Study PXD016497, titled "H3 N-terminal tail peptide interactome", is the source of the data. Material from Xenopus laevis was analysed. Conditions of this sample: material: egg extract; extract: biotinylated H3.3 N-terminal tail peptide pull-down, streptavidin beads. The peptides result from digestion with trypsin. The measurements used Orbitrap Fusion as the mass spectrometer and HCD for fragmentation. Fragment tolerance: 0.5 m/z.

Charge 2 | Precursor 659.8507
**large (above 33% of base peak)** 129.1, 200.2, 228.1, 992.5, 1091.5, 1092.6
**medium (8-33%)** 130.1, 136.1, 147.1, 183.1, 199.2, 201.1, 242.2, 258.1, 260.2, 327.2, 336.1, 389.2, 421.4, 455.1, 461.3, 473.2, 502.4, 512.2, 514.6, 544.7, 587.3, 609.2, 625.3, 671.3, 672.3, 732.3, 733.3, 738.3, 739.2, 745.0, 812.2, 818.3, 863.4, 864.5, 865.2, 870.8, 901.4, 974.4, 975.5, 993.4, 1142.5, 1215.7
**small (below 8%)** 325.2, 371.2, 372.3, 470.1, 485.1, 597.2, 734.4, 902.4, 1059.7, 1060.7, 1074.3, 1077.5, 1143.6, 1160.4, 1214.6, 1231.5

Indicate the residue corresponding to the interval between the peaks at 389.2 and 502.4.
Subtraction gives 113.2, which matches the residue mass of leucine or isoleucine (L/I) (113.1).

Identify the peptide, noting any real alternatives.
NLVEMTELEIK
Match confidence: very high, 99%

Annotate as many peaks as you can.
y1-H2O	129.1
y1	147.1
a2	200.2
b2	228.1
y2-H2O	242.2
y2	260.2
b3	327.2
y3-H2O	371.2
y3-NH3	372.3
y3	389.2
y4	502.4
b5	587.3
b6-NH3	671.3
b6-NH3 isotope	672.3
y6	732.3
y7	863.4
y7 isotope	864.5
y8	992.5
y8 isotope	993.4
y9	1091.5

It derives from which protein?
Sorting nexin (snx5.S, A0A1L8G1U3), residues 389 to 399; it is shared, with other genes numbering 2.

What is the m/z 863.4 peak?
m/z 863.4 is labelled y7, which refers to the last 7 residues (MTELEIK), charge 1+.